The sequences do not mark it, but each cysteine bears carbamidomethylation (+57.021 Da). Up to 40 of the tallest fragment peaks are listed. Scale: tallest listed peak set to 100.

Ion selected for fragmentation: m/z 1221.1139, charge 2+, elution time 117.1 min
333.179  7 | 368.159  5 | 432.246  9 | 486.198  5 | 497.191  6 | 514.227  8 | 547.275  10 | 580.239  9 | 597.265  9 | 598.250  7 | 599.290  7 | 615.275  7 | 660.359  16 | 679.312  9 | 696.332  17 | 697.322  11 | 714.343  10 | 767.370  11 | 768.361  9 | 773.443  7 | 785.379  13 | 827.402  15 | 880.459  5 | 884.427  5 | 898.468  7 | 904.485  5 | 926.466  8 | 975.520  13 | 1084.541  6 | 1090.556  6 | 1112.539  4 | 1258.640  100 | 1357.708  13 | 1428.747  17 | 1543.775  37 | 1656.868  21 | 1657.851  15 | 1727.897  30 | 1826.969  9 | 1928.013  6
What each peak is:
| m/z | ion |
|---|---|
| 333.179 | y3 |
| 432.246 | y4 |
| 547.275 | y5 |
| 660.359 | y6 |
| 773.443 | y7 |
| 904.485 | y8 |
| 975.520 | y9 |
| 1090.556 | y10 |
| 1258.640 | y12 |
| 1357.708 | y13 |
| 1428.747 | y14 |
| 1543.775 | y15 |
| 1656.868 | y16 |
| 1727.897 | y17 |
| 1826.969 | y18 |
| 1928.013 | y19 |
| 514.227 | b6 |
| 615.275 | b7 |
| 714.343 | b8 |
| 785.379 | b9 |
| 898.468 | b10 |
| 1084.541 | b12 |
| 368.159 | b5-NH3 |
| 597.265 | b7-H2O |
| 598.250 | b7-NH3 |
| 696.332 | b8-H2O |
| 697.322 | b8-NH3 |
| 767.370 | b9-H2O |
| 768.361 | b9-NH3 |
| 880.459 | b10-H2O |
| 599.290 | internal-PADAMI |
ID: AGAANETVAIDAVPADAMILDVGEK
Confidence in the match: 99%
Mods: none; Chemical formula: C104H173N27O38S; Calculated mass: 2440.2156 Da; Mass error: -0.9 ppm; Precursor neutral mass: 2440.213 Da; Order taken from the database: A1-E6, P14-A15, G23-K25

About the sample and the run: The sample was digested using trypsin. Instrument | Q Exactive.